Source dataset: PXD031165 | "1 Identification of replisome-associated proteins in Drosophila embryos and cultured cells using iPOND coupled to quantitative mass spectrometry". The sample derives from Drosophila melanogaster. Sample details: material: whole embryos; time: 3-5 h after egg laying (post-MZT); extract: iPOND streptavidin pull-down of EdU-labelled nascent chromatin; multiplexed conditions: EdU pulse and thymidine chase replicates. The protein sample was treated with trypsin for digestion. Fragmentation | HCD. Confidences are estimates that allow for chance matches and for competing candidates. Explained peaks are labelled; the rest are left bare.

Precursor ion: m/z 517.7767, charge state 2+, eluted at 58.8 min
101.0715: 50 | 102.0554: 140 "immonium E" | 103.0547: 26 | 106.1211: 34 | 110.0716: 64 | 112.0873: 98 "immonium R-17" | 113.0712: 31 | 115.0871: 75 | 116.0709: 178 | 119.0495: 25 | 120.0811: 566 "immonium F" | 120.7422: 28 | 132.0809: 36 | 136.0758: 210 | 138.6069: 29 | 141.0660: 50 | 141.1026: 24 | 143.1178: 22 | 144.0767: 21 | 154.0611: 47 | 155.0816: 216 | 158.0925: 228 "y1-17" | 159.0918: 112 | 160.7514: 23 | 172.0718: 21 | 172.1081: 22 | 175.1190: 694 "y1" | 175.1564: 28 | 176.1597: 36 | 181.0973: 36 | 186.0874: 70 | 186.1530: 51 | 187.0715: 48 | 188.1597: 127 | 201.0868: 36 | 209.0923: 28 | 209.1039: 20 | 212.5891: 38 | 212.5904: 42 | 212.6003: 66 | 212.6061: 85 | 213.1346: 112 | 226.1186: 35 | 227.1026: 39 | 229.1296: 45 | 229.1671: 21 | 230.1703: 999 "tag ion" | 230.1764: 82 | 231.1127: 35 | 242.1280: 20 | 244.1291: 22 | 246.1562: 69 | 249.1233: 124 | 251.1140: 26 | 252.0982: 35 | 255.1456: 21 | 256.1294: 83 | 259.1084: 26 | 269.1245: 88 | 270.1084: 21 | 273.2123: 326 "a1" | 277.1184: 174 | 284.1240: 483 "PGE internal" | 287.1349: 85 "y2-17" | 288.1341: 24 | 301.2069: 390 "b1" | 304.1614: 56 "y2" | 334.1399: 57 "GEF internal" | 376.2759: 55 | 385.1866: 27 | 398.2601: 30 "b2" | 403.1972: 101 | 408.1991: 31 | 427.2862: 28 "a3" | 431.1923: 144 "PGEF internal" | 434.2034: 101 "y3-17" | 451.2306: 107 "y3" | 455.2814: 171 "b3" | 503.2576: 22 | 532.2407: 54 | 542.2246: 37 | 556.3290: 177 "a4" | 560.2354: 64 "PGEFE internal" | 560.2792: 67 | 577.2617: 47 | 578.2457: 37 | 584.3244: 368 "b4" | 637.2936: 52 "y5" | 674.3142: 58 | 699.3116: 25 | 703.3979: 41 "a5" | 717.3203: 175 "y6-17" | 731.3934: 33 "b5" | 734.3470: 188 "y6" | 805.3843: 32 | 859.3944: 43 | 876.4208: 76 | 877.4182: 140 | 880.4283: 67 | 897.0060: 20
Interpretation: [+229.1629]-APGEFER (98%)
Modified residues: a TMT 6/10/11-plex tag on the N-terminus
Molecular formula: C43[13C]4H72N11[15N]O14
Error: -0.7 ppm
Matched intensity: 59%
Backbone bonds with an ion: 6 of 6
Source protein: DNA topoisomerase 2 (Top2, P15348)
Species: Drosophila melanogaster
Precursor neutral mass: 1033.539 Da
Peptide ends: one end was not made by the enzyme
Order not fixed by the main ion series: none